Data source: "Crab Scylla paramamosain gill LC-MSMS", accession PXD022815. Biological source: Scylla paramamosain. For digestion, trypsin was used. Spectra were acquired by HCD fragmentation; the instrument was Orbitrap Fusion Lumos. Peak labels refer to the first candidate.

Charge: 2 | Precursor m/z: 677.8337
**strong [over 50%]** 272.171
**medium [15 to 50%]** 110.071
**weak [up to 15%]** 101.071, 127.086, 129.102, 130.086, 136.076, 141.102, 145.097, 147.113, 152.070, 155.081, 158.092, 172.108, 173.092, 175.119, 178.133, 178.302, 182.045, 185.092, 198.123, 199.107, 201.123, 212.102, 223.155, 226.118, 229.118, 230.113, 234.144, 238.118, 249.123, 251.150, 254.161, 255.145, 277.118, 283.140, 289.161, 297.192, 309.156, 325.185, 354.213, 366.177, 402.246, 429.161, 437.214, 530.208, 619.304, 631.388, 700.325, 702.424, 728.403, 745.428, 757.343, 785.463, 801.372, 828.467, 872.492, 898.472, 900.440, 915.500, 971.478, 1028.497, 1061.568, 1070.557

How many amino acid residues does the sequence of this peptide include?
14 residues in total.

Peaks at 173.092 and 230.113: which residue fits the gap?
The gap is 57.021, which matches glycine (G), residue mass 57.021.

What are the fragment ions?
| m/z | ion |
|---|---|
| 175.12 | y(1) |
| 272.17 | y(2) |
| 700.33 | y(6) |
| 801.37 | y(7) |
| 900.44 | y(8) |
| 971.48 | y(9) |
| 1028.50 | y(10) |
| 173.09 | b(2) |
| 230.11 | b(3) |
| 158.09 | y(1)-17 |
| 254.16 | y(2)-18 |
| 255.15 | y(2)-17 |
| 155.08 | b(2)-18 |
| 212.10 | b(3)-18 |
| 309.16 | b(4)-18 |
| 366.18 | b(5)-18 |
| 437.21 | b(6)-18 |
| 145.10 | a(2) |
| 199.11 | internal TP |
| 201.12 | internal VT |
| 226.12 | internal AGP |
| 283.14 | internal AGPG |
| 325.19 | internal PGAV |
| 429.16 | internal PESD |

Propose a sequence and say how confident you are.
TAGPGAVTPESDPR (confidence 99%)

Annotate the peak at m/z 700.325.
The ion y(6) accounts for m/z 700.325: the last 6 residues (PESDPR), charge 1+.